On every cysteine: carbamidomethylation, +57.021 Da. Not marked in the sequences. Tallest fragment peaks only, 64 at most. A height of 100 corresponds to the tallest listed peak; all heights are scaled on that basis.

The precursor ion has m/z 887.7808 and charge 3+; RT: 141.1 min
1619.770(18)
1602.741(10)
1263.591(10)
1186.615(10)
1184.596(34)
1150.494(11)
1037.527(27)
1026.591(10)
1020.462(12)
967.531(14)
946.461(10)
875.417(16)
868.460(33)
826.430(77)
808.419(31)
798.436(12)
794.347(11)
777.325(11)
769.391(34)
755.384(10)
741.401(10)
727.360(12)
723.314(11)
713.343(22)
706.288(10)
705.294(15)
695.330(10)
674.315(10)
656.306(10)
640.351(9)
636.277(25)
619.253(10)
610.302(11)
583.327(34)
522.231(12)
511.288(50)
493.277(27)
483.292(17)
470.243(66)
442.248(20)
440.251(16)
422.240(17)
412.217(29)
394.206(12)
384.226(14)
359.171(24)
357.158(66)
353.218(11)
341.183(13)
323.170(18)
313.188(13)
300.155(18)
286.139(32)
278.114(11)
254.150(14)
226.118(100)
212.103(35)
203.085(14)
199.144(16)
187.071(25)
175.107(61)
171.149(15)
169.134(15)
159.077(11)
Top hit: ASGPVVSDIPNFYNSAPQMLIGEVVG (prob. 90%)
Elemental formula: C119H185N29O38S
Monoisotopic mass: 2660.3156 Da
Error: +1.9 ppm
Share of listed intensity explained: 57%
Cleavages seen: 9 of 25
Organism: Ruegeria pomeroyi
Measured neutral mass: 2660.321 Da
Order not shown by the fragments: A1-S2, G3-V5, S7-D8, P10-N11, Y13-A16, P17-V24, V25-G26
Fragment matches:
1619.770(18) (b16)
1602.741(10) (b16-17)
1263.591(10) (n/a)
1186.615(10) (n/a)
1184.596(34) (b12)
1150.494(11) (n/a)
1037.527(27) (b11)
1026.591(10) (n/a)
1020.462(12) (n/a)
967.531(14) (n/a)
946.461(10) (n/a)
875.417(16) (n/a)
868.460(33) (n/a)
826.430(77) (b9)
808.419(31) (b9-18)
798.436(12) (a9)
794.347(11) (n/a)
777.325(11) (n/a)
769.391(34) (n/a)
755.384(10) (n/a)
741.401(10) (n/a)
727.360(12) (n/a)
723.314(11) (internal PNFYNS)
713.343(22) (b8)
706.288(10) (n/a)
705.294(15) (n/a)
695.330(10) (b8-18)
674.315(10) (n/a)
656.306(10) (n/a)
640.351(9) (internal PQMLIG)
636.277(25) (internal PNFYN)
619.253(10) (n/a)
610.302(11) (n/a)
583.327(34) (internal PQMLI)
522.231(12) (internal PNFY)
511.288(50) (b6)
493.277(27) (b6-18)
483.292(17) (a6)
470.243(66) (internal PQML)
442.248(20) (n/a)
440.251(16) (n/a)
422.240(17) (n/a)
412.217(29) (b5)
394.206(12) (b5-18)
384.226(14) (a5)
359.171(24) (internal PNF)
357.158(66) (internal PQM)
353.218(11) (internal GPVV)
341.183(13) (internal SGPV)
323.170(18) (n/a)
313.188(13) (n/a)
300.155(18) (internal IGE)
286.139(32) (internal GEV)
278.114(11) (n/a)
254.150(14) (internal GPV)
226.118(100) (n/a)
212.103(35) (n/a)
203.085(14) (n/a)
199.144(16) (n/a)
187.071(25) (n/a)
175.107(61) (y2)
171.149(15) (n/a)
169.134(15) (n/a)
159.077(11) (b2)

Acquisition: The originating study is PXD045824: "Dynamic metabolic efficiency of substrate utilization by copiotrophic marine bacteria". The study's record names Alteromonas macleodii and Ruegeria pomeroyi DSS-3. The sample: strain: DSS-3; material: cells; medium: acetate. Cleaved with trypsin. Spectra were acquired on Orbitrap Fusion.